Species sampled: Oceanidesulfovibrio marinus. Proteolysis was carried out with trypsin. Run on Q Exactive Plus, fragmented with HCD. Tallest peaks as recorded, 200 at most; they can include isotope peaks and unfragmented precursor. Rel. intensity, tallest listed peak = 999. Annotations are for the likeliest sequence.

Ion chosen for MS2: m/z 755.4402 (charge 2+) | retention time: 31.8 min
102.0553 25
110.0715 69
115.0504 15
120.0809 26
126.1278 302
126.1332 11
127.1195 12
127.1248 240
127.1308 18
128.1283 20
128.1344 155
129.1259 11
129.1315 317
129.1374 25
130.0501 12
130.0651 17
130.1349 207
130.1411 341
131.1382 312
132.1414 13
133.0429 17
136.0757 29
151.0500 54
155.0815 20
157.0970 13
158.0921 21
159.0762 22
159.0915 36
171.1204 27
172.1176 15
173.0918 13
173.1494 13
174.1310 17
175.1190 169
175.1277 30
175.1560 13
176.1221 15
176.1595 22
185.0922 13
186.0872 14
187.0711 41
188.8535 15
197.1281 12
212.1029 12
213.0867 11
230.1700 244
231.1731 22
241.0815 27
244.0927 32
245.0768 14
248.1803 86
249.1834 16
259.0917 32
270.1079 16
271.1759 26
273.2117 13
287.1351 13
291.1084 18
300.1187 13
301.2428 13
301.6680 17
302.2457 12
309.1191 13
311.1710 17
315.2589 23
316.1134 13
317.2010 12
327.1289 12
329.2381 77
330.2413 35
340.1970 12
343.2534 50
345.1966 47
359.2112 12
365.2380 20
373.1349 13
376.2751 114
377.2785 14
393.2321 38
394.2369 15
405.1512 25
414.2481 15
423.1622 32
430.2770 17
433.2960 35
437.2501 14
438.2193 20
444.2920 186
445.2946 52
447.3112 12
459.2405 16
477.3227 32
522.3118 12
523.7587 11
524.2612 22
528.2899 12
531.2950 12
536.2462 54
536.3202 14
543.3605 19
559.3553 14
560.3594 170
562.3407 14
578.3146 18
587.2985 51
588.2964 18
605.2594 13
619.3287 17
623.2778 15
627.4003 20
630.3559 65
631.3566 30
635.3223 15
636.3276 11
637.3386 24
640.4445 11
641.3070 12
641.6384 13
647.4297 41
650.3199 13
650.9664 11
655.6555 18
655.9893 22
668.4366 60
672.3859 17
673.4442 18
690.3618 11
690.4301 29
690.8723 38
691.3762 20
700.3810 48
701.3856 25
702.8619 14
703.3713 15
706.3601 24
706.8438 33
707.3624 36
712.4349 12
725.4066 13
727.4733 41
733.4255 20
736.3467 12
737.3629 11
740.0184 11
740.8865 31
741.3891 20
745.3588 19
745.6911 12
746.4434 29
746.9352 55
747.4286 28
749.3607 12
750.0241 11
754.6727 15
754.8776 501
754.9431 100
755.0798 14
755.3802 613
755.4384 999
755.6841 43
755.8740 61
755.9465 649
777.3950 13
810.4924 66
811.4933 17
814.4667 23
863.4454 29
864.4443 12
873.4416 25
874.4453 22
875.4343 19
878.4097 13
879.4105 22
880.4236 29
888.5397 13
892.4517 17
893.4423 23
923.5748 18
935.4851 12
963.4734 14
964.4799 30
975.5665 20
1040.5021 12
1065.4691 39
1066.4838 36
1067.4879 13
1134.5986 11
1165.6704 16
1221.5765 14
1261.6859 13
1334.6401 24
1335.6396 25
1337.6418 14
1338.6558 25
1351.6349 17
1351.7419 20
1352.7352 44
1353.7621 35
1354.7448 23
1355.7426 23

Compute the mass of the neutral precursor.
1508.866 Da, found by subtracting 1.00728 from the m/z and multiplying the difference by 2.

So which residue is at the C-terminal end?
Lysine, symbol K.

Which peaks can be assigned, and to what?
376.28,y1
477.32,y2
647.43,y4
810.49,y5
923.57,y6
1165.67,y8
345.20,b1
459.24,b2
587.30,b3
700.38,b4
863.45,b5
1134.60,b8
317.20,a1
672.39,a4
755.44,parent++
136.08,immonium Y
230.17,tag ion
126.13,reporter ion
126.13,reporter ion
127.12,reporter ion
127.12,reporter ion
127.13,reporter ion
128.13,reporter ion
128.13,reporter ion
129.13,reporter ion
129.13,reporter ion
129.14,reporter ion
130.13,reporter ion
130.14,reporter ion
131.14,reporter ion
132.14,reporter ion isotope
231.17,tag ion isotope
377.28,y1 isotope
588.30,b3 isotope
701.39,b4 isotope
755.95,parent++ isotope
811.49,y5 isotope
864.44,b5 isotope

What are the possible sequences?
(tmt)-DNQIYGLTK(tmt), 99%

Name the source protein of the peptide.
2-oxoacid ferredoxin oxidoreductase (DQK91_21480, A0A6P1ZBS4), residues 118 to 126 (other genes whose proteins hold it: 1).

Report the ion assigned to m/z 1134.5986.
Ion: b8. m/z: 1134.5986. Corresponds to the first 8 residues (DNQIYGLT), charge 1+.

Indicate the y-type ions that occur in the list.
y1, y2, y4, y5, y6 and y8.

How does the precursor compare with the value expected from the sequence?
Taking 755.4375 as the calculated m/z, the error equals +3.6 ppm.